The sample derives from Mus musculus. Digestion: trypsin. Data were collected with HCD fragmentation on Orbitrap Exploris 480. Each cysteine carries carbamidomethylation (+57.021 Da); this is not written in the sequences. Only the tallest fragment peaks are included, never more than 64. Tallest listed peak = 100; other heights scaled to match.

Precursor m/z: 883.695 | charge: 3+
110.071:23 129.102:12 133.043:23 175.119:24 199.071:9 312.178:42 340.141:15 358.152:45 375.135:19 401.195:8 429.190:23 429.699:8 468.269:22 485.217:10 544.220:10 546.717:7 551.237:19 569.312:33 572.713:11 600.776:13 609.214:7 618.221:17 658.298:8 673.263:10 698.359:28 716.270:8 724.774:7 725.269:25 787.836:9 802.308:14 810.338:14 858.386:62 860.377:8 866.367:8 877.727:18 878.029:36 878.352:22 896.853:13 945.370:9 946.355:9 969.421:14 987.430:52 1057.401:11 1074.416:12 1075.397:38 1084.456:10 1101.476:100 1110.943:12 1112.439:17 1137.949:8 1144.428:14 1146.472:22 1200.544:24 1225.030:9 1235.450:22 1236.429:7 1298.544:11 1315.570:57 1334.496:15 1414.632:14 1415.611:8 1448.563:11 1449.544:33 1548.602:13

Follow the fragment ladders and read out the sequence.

Converting the precursor at m/z 883.695 (3+) to neutral mass gives 2648.063 Da.

Beginning at water plus a proton (19.018), read the y ions from the C-terminus:
y1 175.119: +156.101 = R
y2 312.178: +137.059 = H
y? 468.269: +156.091 = a gap, perhaps R, or G + V
y? 569.312: +101.043 = T
y? 698.359: +129.047 = E
y? 858.386: +160.027 = C(+57.02)
y? 987.430: +129.044 = E
y? 1101.476: +114.046 = N
y? 1200.544: +99.068 = V
y? 1315.570: +115.026 = D
y? 1414.632: +99.062 = V
From: last y ion; to: whole peptide (MH+); difference: 1234.44 = an unresolved gap

Series: b; read from: N-terminus; start: a proton (1.007):
b? 358.152: +357.145 = an unresolved gap
b? 429.190: +71.038 = A
b? 544.220: +115.030 = possibly D
b? 673.263: +129.043 = E
b? 802.308: +129.045 = E
b? 946.355: +144.047 = a gap, perhaps G + S
b? 1075.397: +129.042 = E
b? 1334.496: +259.099 = a gap, perhaps C(+57.02) + V, or M + Q
b? 1548.602: +214.106 = a gap, perhaps D + V

Between the cleavages of b 1075.397 and y 1414.632, by the precursor mass: 160.05 = C(+57.02)

Combined: [357.145]A[115.030]EE[144.047]ECVDVNECET[156.091]HR. These steps give only the mass of each gap.

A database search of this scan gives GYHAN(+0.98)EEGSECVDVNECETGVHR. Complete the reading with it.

357.145 Da is GYH, whose residues add up to 357.144.
115.030 Da is N(+0.98), whose residues add up to 115.027.
144.047 Da is GS, whose residues add up to 144.053.
156.091 Da is GV, whose residues add up to 156.090.
Calculated mass 2648.050 Da; observed 2648.063 Da.

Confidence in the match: 99%
Labelled peaks:
- immonium H, 110.071
- immonium C(cam), 133.043
- y1, 175.119
- y2, 312.178
- b3-H2O, 340.141
- b3, 358.152
- int. CVD, 375.135
- a4, 401.195
- b4, 429.190
- y7 2+, 429.699
- y4, 468.269
- y8-H2O 2+, 485.217
- b5, 544.220
- y9 2+, 551.237
- y5, 569.312
- y10 2+, 600.776
- b11-H2O 2+, 609.214
- b11 2+, 618.221
- y11 2+, 658.298
- b6, 673.263
- y6, 698.359
- b13-H2O 2+, 716.270
- b13 2+, 725.269
- y13 2+, 787.836
- b7, 802.308
- y7, 858.386
- parent-NH3 3+, 878.029
- b9, 946.355
- y8-H2O, 969.421
- y8, 987.430
- b10-H2O, 1057.401
- b10, 1075.397
- y9-NH3, 1084.456
- y9, 1101.476
- y19 2+, 1110.943
- y20-NH3 2+, 1137.949
- y20 2+, 1146.472
- y10, 1200.544
- b11, 1235.450
- y11-NH3, 1298.544
- y11, 1315.570
- b12, 1334.496
- y12, 1414.632
- b13, 1449.544
- b14, 1548.602